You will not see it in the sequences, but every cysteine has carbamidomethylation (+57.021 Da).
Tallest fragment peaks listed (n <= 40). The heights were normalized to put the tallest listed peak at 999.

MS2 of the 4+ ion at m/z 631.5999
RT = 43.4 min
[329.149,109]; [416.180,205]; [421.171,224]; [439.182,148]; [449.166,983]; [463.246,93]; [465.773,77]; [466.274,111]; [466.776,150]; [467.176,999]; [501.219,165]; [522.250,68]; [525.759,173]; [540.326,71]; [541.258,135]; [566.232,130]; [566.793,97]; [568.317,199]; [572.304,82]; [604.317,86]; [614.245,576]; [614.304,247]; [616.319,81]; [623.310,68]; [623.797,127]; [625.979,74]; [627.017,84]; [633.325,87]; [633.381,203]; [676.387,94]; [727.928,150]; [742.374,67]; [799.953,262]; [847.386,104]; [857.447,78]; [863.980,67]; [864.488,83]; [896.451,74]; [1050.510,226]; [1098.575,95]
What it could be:
#1 NRGLVEQQGSPTEIIKRPRTPF, 0.60
Fragment assignments: y12++ (727.928); y14++ +GS (799.953); y15++ +Q (863.980); b5+ (540.326); b8++ +EQQ (463.246); y15++ isotope (864.488)

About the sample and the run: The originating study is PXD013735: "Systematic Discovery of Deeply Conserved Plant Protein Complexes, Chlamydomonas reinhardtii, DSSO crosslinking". Organism(s): Chlamydomonas reinhardtii. Recorded for this sample: run type: fraction series; strain: UTEX 90; material: whole-cell native extract; treatment: DSSO crosslinking (0.5 mM, 1 hour); extract: size exclusion chromatography fraction of native extract; fraction: SEC fraction 6. The enzyme used for digestion was chymotrypsin. Data were collected with CID fragmentation on Orbitrap Fusion Lumos.